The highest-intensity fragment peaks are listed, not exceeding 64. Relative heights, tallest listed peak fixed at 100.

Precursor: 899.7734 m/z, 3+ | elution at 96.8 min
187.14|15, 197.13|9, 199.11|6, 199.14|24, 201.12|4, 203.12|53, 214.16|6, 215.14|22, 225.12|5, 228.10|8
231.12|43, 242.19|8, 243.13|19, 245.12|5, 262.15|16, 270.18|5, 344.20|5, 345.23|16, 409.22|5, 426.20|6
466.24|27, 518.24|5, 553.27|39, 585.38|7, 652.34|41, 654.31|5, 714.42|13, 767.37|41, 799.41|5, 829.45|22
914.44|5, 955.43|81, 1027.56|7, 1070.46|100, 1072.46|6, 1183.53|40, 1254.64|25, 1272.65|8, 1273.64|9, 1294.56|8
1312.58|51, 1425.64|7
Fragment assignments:
  187.14 int. TI-CO
  197.13 int. TI-H2O
  199.11 int. PT
  203.12 a2
  215.14 int. TI
  225.12 int. LE-H2O
  231.12 b2
  242.19 int. LK
  243.13 int. LE
  245.12 y2-NH3
  262.15 y2
  344.20 b3
  409.22 y3
  466.24 y4
  553.27 y5
  585.38 b5
  652.34 y6
  714.42 b6
  767.37 y7
  829.45 b7
  955.43 y9
  1027.56 b9
  1070.46 y10
  1183.53 y11
  1254.64 b12-H2O
  1272.65 b12
  1273.64 b12 isotope
  1294.56 y12-H2O
  1312.58 y12
  1425.64 y13
Proposed peptide: MVLKLEDPTSGTIEIDGMDVSGFSR [99%]
Mods: none; Theoretical neutral mass: 2696.3037 Da; Precursor mass error: -2.0 ppm; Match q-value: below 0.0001; Neutral mass: 2696.298 Da

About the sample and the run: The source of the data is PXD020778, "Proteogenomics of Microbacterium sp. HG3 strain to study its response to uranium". Organism: Microbacterium sp. Recorded for this sample: strain: HG3. Proteins were cut into peptides with trypsin. Mass spectrometer: Q Exactive HF.